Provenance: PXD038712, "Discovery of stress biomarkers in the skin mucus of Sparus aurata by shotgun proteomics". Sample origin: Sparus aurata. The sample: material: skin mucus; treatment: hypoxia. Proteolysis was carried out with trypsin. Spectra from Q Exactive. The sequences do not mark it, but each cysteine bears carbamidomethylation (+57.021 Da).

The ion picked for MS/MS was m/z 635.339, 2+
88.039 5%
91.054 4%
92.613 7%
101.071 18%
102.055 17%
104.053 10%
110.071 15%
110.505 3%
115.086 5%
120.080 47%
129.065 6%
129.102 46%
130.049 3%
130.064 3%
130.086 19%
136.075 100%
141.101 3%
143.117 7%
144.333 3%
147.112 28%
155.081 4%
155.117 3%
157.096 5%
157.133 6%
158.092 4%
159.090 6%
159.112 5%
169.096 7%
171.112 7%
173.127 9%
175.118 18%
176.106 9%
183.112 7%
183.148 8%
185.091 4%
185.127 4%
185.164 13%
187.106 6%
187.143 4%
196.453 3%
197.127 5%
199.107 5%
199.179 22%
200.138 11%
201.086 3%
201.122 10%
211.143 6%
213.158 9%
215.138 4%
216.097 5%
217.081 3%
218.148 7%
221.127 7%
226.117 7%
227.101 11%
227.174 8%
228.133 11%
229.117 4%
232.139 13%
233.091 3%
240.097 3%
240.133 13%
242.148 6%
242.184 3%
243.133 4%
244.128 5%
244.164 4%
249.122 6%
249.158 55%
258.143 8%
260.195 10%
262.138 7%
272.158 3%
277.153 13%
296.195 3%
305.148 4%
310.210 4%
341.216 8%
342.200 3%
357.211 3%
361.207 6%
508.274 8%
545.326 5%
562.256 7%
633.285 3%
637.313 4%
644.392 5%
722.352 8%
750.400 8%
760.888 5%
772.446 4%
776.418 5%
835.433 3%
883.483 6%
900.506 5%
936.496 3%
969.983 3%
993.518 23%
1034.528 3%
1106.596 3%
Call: YLGSVLEFVDK
Probability correct: 99%
Not ruled out: none
Calculated mass: 1268.6653 Da | Share of listed intensity explained: 44% | Bonds covered: 9 of 10 | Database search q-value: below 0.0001 | Species: Sparus aurata | Neutral mass: 1268.663 Da | Order not shown by the fragments: S4-V5
Annotation:
| m/z | ion |
|---|---|
| 88.039 | imm(D) |
| 102.055 | imm(E) |
| 120.080 | imm(F) |
| 129.102 | y1-H2O |
| 130.086 | y1-NH3 |
| 136.075 | imm(Y) |
| 147.112 | y1 |
| 244.128 | y2-H2O |
| 249.158 | a2 |
| 262.138 | y2 |
| 277.153 | b2 |
| 342.200 | internal VLE |
| 357.211 | internal LGSV |
| 361.207 | y3 |
| 508.274 | y4 |
| 637.313 | y5 |
| 750.400 | y6 |
| 936.496 | y8 |
| 993.518 | y9 |
| 1106.596 | y10 |
Further peaks fit a co-eluting peptide: VSAIQQVLGDLK/2 at m/z 635.87, with b2 187.106, b3 258.143, y2 260.195, y5 545.326, y6 644.392, y7 772.446, y8 900.506